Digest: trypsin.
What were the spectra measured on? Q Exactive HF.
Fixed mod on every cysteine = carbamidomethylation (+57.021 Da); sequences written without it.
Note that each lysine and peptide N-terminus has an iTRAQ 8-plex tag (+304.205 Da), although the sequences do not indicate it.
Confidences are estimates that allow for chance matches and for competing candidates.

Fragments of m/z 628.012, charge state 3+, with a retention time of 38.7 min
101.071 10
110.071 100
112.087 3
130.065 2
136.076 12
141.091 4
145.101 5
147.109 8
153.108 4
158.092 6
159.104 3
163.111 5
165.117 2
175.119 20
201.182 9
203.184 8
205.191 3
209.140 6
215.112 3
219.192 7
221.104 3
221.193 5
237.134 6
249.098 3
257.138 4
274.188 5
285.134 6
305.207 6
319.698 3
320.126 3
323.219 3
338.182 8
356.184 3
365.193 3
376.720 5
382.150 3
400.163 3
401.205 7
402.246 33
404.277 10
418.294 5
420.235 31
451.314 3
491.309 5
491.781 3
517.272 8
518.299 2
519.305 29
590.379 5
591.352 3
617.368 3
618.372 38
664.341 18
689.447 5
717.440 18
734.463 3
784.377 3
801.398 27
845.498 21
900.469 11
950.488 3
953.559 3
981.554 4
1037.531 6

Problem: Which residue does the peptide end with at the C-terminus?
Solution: Residue: arginine (R).

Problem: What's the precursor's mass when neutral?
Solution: 1881.014 Da, from (m/z − 1.00728) × 3.

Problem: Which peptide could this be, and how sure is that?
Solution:
1. DVVVQHVHFDGLGR | high, 99%

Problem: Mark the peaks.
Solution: imm(Q) at 101.071, imm(H) at 110.071, imm(R-NH3) at 112.087, y_1-NH3 at 158.092, y_1 at 175.119, internal-HV-CO at 209.140, y_2-NH3 at 215.112, internal-HV at 237.134, internal-HF-CO at 257.138, internal-HF at 285.134, internal-VQH at 365.193, internal-HFD at 400.163, y_7++ at 401.205, y_4 at 402.246, b_1 at 420.235, a_2 at 491.309, b_6++ at 491.781, y_5 at 517.272, b_2 at 519.305, a_3 at 590.379, b_3 at 618.372, y_6 at 664.341, a_4 at 689.447, b_4 at 717.440, y_7-NH3 at 784.377, y_7 at 801.398, b_5 at 845.498, y_8 at 900.469, y_9 at 1037.531

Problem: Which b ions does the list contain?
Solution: b1, b2, b3, b4, b5 and b6.

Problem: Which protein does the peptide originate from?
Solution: Sorting and assembly machinery component 50 homolog (SAMM50, A0A452FVK2), residues 44 to 57; the same sequence is also encoded elsewhere (other genes: 2).

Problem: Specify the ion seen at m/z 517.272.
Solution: Identity of m/z 517.272: y_5 - the last 5 residues (DGLGR), charge 1+.

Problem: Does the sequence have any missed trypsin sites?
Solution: None.